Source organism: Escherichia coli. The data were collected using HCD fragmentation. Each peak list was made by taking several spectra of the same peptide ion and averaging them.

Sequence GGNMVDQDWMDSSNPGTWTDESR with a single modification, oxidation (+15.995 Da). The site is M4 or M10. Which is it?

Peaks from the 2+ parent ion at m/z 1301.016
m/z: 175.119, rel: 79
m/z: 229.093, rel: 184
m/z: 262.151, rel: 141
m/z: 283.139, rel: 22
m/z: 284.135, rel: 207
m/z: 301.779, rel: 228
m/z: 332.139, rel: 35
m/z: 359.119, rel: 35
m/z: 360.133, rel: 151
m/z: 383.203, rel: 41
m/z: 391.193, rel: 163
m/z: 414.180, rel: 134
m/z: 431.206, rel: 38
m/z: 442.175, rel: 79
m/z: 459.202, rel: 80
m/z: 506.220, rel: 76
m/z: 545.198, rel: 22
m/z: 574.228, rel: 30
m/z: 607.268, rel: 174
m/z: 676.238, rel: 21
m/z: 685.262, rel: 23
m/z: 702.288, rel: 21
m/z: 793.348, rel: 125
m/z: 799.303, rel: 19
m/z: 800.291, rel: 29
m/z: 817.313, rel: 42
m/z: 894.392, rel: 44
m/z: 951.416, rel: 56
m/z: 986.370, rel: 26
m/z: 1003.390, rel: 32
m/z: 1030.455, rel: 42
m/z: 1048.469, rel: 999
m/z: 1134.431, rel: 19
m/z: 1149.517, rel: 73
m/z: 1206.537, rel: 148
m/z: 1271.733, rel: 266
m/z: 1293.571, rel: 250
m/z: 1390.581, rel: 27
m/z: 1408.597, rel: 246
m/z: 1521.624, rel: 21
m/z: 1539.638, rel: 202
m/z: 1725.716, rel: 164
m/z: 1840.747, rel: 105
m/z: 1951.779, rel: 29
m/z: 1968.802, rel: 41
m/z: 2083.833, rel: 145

Result: site M10, GGNMVDQDWM(+15.99)DSSNPGTWTDESR. For b4 at 360.133, b5 at 459.202 and b8 at 817.313, M10 gives a match and placement on M4 gives none.

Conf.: 0.99
Identified fragments: 175.119: y1; 229.093: b3; 262.151: y2; 332.139: a4; 359.119: int(DQD); 360.133: b4; 391.193: y3; 431.206: a5; 442.175: b5-NH3; 459.202: b5; 506.220: y4; 545.198: int(DQDW); 574.228: b6; 607.268: y5; 685.262: b7-NH3; 702.288: b7; 793.348: y6; 799.303: b8-H2O; 800.291: b8-NH3; 817.313: b8; 894.392: y7; 951.416: y8; 986.370: b9-NH3; 1003.390: b9; 1030.455: y9-H2O; 1048.469: y9